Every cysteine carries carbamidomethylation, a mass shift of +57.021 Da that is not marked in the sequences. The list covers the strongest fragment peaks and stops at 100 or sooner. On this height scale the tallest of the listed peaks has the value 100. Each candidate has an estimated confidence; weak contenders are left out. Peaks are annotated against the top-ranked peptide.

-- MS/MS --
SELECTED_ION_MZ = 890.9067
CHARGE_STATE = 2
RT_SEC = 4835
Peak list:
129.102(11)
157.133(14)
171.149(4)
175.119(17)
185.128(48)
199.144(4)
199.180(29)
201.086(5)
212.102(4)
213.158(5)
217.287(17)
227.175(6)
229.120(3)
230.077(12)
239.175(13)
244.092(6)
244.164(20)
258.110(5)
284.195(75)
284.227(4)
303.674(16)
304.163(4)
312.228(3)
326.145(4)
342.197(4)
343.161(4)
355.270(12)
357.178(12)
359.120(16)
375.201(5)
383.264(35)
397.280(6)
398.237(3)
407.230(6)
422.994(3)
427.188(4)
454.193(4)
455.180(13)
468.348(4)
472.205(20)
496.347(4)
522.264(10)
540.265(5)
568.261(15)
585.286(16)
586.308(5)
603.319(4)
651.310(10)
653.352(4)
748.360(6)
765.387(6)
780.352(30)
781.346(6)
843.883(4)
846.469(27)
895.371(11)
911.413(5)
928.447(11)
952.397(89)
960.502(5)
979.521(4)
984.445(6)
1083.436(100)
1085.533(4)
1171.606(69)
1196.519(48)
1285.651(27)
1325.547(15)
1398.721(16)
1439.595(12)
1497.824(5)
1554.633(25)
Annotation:
| m/z | ion |
|---|---|
| 175.119 | y1+ +R |
| 304.163 | y2+ +E |
| 375.201 | y3+ +A |
| 522.264 | y4+ +F |
| 651.310 | y5+ +E |
| 780.352 | y6+ +E |
| 895.371 | y7+ +D |
| 952.397 | y8+ +G |
| 1083.436 | y9+ +M |
| 1196.519 | y10+ +L |
| 1325.547 | y11+ +E |
| 1439.595 | y12+ +N |
| 1554.633 | y13+ +D |
| 227.175 | b2+ +IL |
| 342.197 | b3+ +D |
| 585.286 | b5+ +NE |
| 568.261 | b5-NH3+ |
| 984.445 | b9-NH3+ |
| 199.180 | a2+ |
| 201.086 | internal-AE |
| 229.120 | internal-LD |
| 230.077 | internal-DN |
| 244.092 | internal-NE |
| 343.161 | internal-LDN |
| 357.178 | internal-NEL |
| 359.120 | internal-DNE |
| 472.205 | internal-LDNE |
Best match: ILDNELMGDEEFAER - near certain, 99%
Modifications: none | Chemical formula: C75H117N19O29S | Theoretical neutral mass: 1779.7985 Da | Intensity explained: 49% | Cleavages seen: 13 of 14 | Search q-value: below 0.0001 | Protein's organism: Streptococcus mutans | Observed mass: 1779.799 Da | Order not fixed by the main ion series: none
Likely also present: ALVVINPNNPTGALYPK, charge 2, m/z 891.00; its peaks: b2+ 185.128, y2+ 244.164, b3+ 284.195, b4+ 383.264, y3+ 407.230, b5+ 496.347, y8+ 846.469, y11+ 1171.606, y12+ 1285.651

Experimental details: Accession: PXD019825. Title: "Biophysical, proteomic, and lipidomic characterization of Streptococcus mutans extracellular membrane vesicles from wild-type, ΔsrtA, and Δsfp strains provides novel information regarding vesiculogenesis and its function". Derived from Streptococcus mutans serotype C. Sample conditions: material: cytoplasmic membrane; medium: Terleckyj defined medium; genotype: wild type. The peptides result from digestion with trypsin. Acquisition instrument: Q Exactive HF.